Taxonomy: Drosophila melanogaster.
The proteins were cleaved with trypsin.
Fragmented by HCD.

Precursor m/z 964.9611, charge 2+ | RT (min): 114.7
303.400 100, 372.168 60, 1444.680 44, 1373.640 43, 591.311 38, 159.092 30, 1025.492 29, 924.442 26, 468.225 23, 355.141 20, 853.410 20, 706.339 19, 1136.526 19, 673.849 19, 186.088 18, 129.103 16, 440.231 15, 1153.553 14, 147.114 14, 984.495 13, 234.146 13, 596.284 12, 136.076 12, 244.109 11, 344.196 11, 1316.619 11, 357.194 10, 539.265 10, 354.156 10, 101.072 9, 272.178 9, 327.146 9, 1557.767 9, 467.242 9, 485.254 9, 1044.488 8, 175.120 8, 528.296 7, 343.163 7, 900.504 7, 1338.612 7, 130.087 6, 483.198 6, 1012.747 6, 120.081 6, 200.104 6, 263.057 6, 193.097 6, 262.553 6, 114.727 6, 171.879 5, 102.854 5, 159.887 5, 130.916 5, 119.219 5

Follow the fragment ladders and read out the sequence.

The precursor sits at m/z 964.9611 with charge 2+, so the neutral mass is 1927.908 Da.

The y ions, taken from the C-terminus, build up from water plus a proton (19.018):
y1 147.114: +128.096 = K
y2 234.146: +87.032 = S
y? 591.311: +357.165 = residues left unassigned
y? 706.339: +115.028 = D
y? 853.410: +147.071 = F
y? 924.442: +71.032 = A
y? 1025.492: +101.050 = T
y? 1153.553: +128.061 = Q
y? 1316.619: +163.066 = Y
y? 1373.640: +57.021 = G
y? 1444.680: +71.040 = A
y? 1557.767: +113.087 = L/I
Intact peptide (MH+) less the final y ion: 371.15 = residues left unassigned

From a start of one proton (1.007), the b ions read from the N-terminal end:
b2 186.088: +185.081 = a gap (could be A + N, or G + Q, in either order)
b3 372.168: +186.080 = W
b4 485.254: +113.086 = L/I
b? 1338.612: +853.358 = residues left unassigned

Putting the steps together: [185.081]WLAGYQTAFD[357.165]SK. This is not a full sequence. L is written for L/I.

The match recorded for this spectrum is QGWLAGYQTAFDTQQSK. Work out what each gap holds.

185.081: QG, 185.080 by calculation
357.165: TQQ, 357.165 by calculation
Calculated mass 1927.906 Da; observed 1927.908 Da.

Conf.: 99%
Ion assignments: b3 (372.168), y13 (1444.680), y12 (1373.640), y5 (591.311), Imm-W (159.092), y9 (1025.492), y8 (924.442), b4-17 (468.225), b3-17 (355.141), y7 (853.410), y6 (706.339), y10-17 (1136.526), b2 (186.088), y1-18 (129.103), y10 (1153.553), y1 (147.114), y2 (234.146), b6-17 (596.284), Imm-Y (136.076), internal-GW (244.109), y3-18 (344.196), y11 (1316.619), internal-GWL (357.194), b5-17 (539.265), b3-18 (354.156), a1 (101.072), y14 (1557.767), b4-18 (467.242), b4 (485.254), b12 (1338.612), y1-17 (130.087), Imm-F (120.081)